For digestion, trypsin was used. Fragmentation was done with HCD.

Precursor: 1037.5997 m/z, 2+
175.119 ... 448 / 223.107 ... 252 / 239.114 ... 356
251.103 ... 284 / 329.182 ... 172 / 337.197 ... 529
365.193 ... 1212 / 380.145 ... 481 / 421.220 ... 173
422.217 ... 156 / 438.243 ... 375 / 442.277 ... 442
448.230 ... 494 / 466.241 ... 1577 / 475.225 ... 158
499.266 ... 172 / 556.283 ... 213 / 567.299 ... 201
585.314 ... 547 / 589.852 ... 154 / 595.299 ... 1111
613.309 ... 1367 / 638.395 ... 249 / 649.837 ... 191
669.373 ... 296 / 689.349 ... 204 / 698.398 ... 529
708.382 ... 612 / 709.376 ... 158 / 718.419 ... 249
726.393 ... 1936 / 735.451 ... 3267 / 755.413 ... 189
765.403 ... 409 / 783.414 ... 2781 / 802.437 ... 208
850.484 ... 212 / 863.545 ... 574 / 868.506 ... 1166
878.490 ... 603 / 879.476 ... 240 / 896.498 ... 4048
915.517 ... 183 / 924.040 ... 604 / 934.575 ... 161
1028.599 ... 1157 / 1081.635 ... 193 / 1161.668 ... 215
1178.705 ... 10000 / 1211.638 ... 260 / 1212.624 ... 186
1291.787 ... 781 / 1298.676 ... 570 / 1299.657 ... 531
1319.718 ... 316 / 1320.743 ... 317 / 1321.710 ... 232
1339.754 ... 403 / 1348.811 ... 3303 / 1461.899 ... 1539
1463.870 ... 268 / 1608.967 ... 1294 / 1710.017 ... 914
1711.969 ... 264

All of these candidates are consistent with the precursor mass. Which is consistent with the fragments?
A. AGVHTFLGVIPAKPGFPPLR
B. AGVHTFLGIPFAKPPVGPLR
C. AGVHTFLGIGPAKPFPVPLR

The answer is B, AGVHTFLGIPFAKPPVGPLR. Matched b and y ion counts: 12 for A, 21 for B and 15 for C.

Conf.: 99%
Fragment annotation: y1 (175.119); int. HT (239.114); a4 (337.197); b4 (365.193); a5 (438.243); y4 (442.277); b5-H2O (448.230); b5 (466.241); int. HTFL (499.266); a6 (585.314); y11^2 (589.852); b6-H2O (595.299); b6 (613.309); y6 (638.395); a7 (698.398); b7-H2O (708.382); y7-NH3 (718.419); b7 (726.393); y7 (735.451); b8-H2O (765.403); b8 (783.414); y8 (863.545); a9 (868.506); b9-H2O (878.490); b9 (896.498); y17-NH3^2 (915.517); y17^2 (924.040); y9 (934.575); p-H2O^2 (1028.599); y11-NH3 (1161.668); y11 (1178.705); y12 (1291.787); b13 (1339.754); y13 (1348.811); y14 (1461.899); y15 (1608.967); y16 (1710.017)